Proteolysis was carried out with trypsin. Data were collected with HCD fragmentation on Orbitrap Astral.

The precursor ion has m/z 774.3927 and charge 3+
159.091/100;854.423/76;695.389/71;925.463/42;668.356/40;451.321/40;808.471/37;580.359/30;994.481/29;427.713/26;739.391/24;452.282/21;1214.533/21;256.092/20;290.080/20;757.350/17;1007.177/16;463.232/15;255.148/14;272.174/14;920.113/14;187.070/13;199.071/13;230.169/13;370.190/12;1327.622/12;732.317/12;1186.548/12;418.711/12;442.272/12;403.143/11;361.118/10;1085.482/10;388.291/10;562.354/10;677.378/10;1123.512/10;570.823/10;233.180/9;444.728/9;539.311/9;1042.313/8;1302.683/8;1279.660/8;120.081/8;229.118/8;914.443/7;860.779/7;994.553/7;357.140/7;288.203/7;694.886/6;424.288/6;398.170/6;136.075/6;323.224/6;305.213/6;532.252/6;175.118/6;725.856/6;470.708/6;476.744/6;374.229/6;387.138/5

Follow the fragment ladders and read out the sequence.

The precursor's neutral mass is 2320.156 Da, given m/z 774.3927 and charge 3+.

Reading from the C-terminal end, the y series starts at water plus a proton (19.018):
y1 451.321: +432.303 = K(+304.21)
y2 580.359: +129.038 = E
y3 695.389: +115.030 = D
y4 808.471: +113.082 = L/I
y5 994.553: +186.082 = W
Taking the last y ion from MH+ leaves 1326.61 = a stretch of undetermined residues

b ions read from the N-terminal end; the starting point is a proton (1.007):
b1 452.282: +451.275 = F with the terminal +304.21
b2 539.311: +87.029 = S
b3 668.356: +129.045 = E
b4 739.391: +71.035 = A
b5 854.423: +115.032 = D
b6 925.463: +71.040 = A
b7 1085.482: +160.019 = C(+57.02)
b8 1214.533: +129.051 = E
b9 1327.622: +113.089 = L/I

matched_peptide = (+304.21)-FSEADAC(+57.02)ELWIDEK(+304.21); calculated_mass = 2320.154 Da. These steps cannot tell L from I.

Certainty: secure, 99%
Peak labels: F immonium at 120.081, W immonium at 159.091, internal AD at 187.070, internal ID at 229.118, internal C(+57.02)E at 290.080, cleaved tag at 305.213, internal AC(+57.02)E at 361.118, internal SEAD at 403.143, a1 at 424.288, y1 at 451.321, b1 at 452.282, b2 at 539.311, y2-H2O at 562.354, y2 at 580.359, b3 at 668.356, y3-H2O at 677.378, y3 at 695.389, y9-NH3^2 at 725.856, b4 at 739.391, y4 at 808.471, b5 at 854.423, b6 at 925.463, y5 at 994.553, b7 at 1085.482, b8 at 1214.533, b9 at 1327.622